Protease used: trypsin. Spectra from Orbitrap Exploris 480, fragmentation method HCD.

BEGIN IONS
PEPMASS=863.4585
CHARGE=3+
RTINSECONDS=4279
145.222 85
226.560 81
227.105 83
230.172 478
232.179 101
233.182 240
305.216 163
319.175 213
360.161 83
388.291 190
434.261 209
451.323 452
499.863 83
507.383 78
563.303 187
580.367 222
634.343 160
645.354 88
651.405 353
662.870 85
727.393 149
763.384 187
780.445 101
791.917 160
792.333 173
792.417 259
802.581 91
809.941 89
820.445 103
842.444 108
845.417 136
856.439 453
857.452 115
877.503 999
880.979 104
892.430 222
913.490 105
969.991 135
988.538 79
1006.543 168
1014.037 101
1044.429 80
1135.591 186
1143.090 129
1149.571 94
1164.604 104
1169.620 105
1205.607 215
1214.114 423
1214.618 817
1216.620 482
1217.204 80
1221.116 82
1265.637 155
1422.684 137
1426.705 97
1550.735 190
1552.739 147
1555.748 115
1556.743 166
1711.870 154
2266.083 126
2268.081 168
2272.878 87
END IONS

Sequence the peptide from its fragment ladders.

Neutral precursor mass: 2587.354 Da, from m/z 863.4585 at charge 3+.

y ions, from the C-terminus, starting at water plus a proton (19.018):
y1 451.323: +432.305 = K(+304.21)
y2 580.367: +129.044 = E
y3 651.405: +71.038 = A
y4 780.445: +129.040 = E
y5 877.503: +97.058 = P
y6 1006.543: +129.040 = E
y7 1135.591: +129.048 = E
Gap from the last y ion to MH+: 1452.77 = a gap, left open

From the N-terminus, the b series, with one proton (1.007) as its origin:
b1 434.261: +433.254 = E with the terminal +304.21
b2 563.303: +129.042 = E
b3 634.343: +71.040 = A
b4 763.384: +129.041 = E
b5 892.430: +129.046 = E
b? 1711.870: +819.440 = a gap, left open

Given the precursor mass, the b ion at 892.430 and the y ion at 1135.591 break bonds that are 561.35 apart: maybe E + K(+304.21); order not shown

Together the steps give [+304.2071]-EEAEE(561.35 Da)EEPEAEK[+304.2071], with each open stretch written as its mass.

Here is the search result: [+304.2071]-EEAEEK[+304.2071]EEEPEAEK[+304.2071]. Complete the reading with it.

561.35 Da is K[+304.2071]E, whose residues add up to 561.345.
Its calculated mass is 2587.332 Da, and the precursor gives 2587.354.

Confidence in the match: 0.99
Labelled peaks:
877.50  y5
856.44  b9²⁺
451.32  y1
651.41  y3
792.42  b8²⁺ 13C
580.37  y2
892.43  b5
434.26  b1
563.30  b2
763.38  b4
1135.59  y7
1006.54  y6
305.22  tag ion
634.34  b3
791.92  b8²⁺
1711.87  b9
727.39  b7²⁺
857.45  p-H2O³⁺
913.49  y10²⁺
820.45  EEK[+304.2071]E internal
780.45  y4
662.87  b6²⁺
988.54  y6-H2O